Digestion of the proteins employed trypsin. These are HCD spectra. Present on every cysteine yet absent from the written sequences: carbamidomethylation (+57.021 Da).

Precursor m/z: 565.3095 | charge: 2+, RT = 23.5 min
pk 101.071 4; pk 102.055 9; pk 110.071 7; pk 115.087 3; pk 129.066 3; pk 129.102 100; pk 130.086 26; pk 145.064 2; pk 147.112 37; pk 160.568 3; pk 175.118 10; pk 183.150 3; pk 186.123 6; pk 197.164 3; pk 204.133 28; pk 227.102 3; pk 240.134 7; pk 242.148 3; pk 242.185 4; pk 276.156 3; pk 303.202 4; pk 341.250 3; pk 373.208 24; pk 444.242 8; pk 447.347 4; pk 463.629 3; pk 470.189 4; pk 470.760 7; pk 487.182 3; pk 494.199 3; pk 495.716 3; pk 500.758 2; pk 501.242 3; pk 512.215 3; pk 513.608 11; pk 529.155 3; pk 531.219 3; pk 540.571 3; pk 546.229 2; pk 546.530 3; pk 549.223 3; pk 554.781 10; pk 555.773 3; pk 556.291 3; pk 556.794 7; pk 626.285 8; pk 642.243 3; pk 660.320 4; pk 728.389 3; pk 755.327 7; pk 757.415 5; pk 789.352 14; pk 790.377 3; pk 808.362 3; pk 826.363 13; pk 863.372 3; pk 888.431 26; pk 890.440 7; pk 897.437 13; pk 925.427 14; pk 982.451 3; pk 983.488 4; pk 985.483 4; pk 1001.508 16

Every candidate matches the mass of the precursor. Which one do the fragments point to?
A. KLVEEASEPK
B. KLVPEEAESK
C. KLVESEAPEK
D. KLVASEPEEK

Candidate C, KLVESEAPEK. Matches (b and y ions) = 10 for A, 7 for B, 12 for C and 8 for D.

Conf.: near certain, 99%
What each peak is:
imm(E): 102.055
y(1)-H2O: 129.102
y(1)-NH3: 130.086
y(1): 147.112
b(2): 242.185
y(2): 276.156
b(3): 341.250
y(3): 373.208
y(4): 444.242
parent-NH3^2: 556.794
y(6): 660.320
b(7): 757.415
y(7): 789.352
y(8): 888.431
b(9): 983.488
y(9): 1001.508